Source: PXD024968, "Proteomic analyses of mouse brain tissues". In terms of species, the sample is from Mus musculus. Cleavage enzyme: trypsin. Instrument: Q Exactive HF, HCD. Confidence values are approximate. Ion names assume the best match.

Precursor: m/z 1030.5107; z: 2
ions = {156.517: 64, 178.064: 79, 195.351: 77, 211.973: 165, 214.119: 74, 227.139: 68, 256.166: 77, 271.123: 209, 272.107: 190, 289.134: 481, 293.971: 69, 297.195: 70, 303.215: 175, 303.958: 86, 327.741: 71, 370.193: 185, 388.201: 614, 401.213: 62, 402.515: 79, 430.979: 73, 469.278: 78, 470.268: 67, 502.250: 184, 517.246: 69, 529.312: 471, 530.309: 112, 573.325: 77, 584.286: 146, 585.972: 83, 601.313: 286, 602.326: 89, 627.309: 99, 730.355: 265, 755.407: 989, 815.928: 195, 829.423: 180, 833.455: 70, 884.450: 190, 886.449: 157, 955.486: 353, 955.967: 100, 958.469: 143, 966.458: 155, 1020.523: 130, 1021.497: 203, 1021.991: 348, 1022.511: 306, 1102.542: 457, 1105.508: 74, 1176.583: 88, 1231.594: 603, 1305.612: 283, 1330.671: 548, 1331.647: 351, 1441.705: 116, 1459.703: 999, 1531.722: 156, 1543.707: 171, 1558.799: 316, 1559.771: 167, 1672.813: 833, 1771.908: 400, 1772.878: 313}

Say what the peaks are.
1459.70 → y12
755.41 → y6
1672.81 → y14
388.20 → b3
1231.59 → y10
1330.67 → y11
289.13 → b2
529.31 → y4
1102.54 → y9
1771.91 → y15
955.49 → y8
1021.99 → prec-NH3^2+
1558.80 → y13
601.31 → b5
1305.61 → b11
730.36 → b6
271.12 → b2-H2O
1021.50 → prec-H2O^2+
272.11 → b2-NH3
884.45 → y7
370.19 → b3-H2O
502.25 → b4
829.42 → b7
303.22 → y2
886.45 → y15^2+
1531.72 → b13
584.29 → b5-NH3
958.47 → b8
1441.71 → y12-H2O
1176.58 → b10
214.12 → int. VN

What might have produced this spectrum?
C(cam)KVNVEVEFAEPEPERK (firm)